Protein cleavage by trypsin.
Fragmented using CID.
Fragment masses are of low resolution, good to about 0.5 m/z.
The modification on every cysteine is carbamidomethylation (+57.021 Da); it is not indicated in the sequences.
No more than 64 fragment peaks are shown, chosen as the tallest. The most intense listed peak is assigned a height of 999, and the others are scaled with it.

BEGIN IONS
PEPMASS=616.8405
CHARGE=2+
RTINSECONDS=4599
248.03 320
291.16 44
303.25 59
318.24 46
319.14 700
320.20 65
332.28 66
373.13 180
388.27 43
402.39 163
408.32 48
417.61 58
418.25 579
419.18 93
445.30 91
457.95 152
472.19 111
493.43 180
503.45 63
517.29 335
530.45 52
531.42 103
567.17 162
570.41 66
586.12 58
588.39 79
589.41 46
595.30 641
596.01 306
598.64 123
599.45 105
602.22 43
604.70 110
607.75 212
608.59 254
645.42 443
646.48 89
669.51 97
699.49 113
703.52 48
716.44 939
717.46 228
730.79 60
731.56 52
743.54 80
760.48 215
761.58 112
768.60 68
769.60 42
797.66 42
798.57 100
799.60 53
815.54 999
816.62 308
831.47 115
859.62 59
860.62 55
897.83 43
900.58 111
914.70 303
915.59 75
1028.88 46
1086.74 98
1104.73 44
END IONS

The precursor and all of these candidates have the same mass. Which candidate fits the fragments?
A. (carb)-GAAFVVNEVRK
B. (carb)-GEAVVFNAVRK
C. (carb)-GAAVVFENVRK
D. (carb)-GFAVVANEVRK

Final answer: D, (carb)-GFAVVANEVRK.

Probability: 90%
Fragment matches: [(303.25, "y(2)"), (402.39, "y(3)"), (531.42, "y(4)"), (645.42, "y(5)"), (716.44, "y(6)"), (815.54, "y(7)"), (408.32, "y(7) 2+"), (914.70, "y(8)"), (457.95, "y(8) 2+"), (493.43, "y(9) 2+"), (567.17, "y(10) 2+"), (248.03, "b(2)"), (319.14, "b(3)"), (418.25, "b(4)"), (517.29, "b(5)"), (588.39, "b(6)"), (831.47, "b(8)"), (1086.74, "b(10)"), (699.49, "y(6)-NH3"), (798.57, "y(7)-NH3"), (570.41, "b(6)-H2O"), (291.16, "a(3)"), (607.75, "prec-H2O 2+"), (419.18, "b(4) 13C"), (646.48, "y(5) 13C"), (717.46, "y(6) 13C"), (799.60, "y(7)-NH3 13C"), (816.62, "y(7) 13C"), (915.59, "y(8) 13C")]